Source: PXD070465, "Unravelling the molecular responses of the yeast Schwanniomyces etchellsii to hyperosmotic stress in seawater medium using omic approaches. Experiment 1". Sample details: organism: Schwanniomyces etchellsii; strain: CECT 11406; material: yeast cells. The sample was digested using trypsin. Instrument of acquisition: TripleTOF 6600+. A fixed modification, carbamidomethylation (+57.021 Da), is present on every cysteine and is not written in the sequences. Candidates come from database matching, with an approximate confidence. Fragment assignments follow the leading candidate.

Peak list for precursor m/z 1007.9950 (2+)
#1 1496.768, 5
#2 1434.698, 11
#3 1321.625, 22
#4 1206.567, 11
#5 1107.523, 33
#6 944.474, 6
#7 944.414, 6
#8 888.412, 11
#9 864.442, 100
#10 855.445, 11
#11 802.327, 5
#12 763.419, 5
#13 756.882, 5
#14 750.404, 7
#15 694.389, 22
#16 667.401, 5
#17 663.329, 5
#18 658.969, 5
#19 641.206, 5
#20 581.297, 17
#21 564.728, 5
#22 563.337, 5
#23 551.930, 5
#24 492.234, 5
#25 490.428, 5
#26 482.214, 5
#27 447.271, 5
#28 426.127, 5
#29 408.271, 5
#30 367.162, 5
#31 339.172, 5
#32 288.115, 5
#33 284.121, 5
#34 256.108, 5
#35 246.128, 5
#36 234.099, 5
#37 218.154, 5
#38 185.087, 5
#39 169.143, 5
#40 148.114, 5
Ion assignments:
663.329,y7
1107.523,y11
1206.567,y12 +V
1321.625,y13 +D
1434.698,y14 +L
864.442,y17(2+) +PPV
288.115,b3 +ASE
581.297,b6 +PPV
694.389,b7 +L
855.445,y17-H2O(2+)
367.162,b4-H2O
Best hit: ASEPPVLDVEDTVTDSAAAK [90%]
Intensity explained: 62%
Backbone bonds with an ion: 6 of 19
Neutral mass: 2013.975 Da